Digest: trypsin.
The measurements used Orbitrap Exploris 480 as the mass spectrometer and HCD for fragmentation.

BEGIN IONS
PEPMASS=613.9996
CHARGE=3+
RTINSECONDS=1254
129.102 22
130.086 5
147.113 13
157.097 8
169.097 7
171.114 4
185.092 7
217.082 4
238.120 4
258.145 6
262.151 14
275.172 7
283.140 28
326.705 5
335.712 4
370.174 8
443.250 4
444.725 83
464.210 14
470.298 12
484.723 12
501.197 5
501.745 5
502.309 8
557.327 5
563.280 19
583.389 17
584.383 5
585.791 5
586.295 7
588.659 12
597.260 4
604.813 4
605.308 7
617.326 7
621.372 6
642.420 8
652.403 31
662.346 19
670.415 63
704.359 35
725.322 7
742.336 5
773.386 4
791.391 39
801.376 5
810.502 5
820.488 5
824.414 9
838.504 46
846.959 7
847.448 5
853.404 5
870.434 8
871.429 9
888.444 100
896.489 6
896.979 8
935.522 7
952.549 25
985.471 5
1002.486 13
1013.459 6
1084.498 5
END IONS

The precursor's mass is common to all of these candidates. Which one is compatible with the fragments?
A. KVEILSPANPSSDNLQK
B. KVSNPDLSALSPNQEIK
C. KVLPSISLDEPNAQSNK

KVEILSPANPSSDNLQK, option A. Compare the matched b and y ions: 16 for A, 3 for B and 2 for C.

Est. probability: 99%
Annotation:
- 888.44: y8
- 444.73: y8²⁺
- 670.42: b6
- 838.50: b8
- 791.39: y7
- 704.36: y6
- 652.40: b6-H2O
- 283.14: internal-PAN
- 952.55: b9
- 129.10: y1-H2O
- 1002.49: y9
- 147.11: y1
- 470.30: b4
- 870.43: y8-H2O
- 370.17: internal-SPAN
- 642.42: a6
- 157.10: internal-SP-CO
- 275.17: y2
- 935.52: b9-NH3
- 617.33: y5
- 169.10: internal-PA
- 185.09: internal-SP
- 586.30: y11²⁺ 13C
- 258.15: y2-NH3
- 130.09: y1-NH3
- 585.79: y11²⁺
- 326.71: b6-H2O²⁺
- 847.45: b16²⁺
- 501.20: internal-PSSDN
- 501.75: y9²⁺
- 820.49: b8-H2O
- 335.71: b6²⁺
- 443.25: internal-EILS
- 773.39: y7-H2O